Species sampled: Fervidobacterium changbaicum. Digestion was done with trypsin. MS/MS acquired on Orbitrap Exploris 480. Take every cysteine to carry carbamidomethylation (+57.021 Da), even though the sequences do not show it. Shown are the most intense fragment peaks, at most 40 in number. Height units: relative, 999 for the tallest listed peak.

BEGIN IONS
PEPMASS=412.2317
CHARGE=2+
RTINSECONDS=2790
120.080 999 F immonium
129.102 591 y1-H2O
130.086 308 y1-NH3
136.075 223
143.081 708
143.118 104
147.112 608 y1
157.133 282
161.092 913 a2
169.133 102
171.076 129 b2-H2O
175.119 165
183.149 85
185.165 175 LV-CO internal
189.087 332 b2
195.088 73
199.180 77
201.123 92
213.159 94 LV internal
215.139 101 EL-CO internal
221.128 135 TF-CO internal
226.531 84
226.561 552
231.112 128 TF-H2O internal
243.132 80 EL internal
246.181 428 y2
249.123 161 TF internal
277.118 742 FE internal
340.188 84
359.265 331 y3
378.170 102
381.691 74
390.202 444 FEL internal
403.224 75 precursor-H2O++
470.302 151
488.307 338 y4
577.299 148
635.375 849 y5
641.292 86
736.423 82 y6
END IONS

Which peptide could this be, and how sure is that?
#1 STFELVK | firm, 99%

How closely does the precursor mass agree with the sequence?
Referenced to the computed m/z of 412.2316, the error is +0.2 ppm.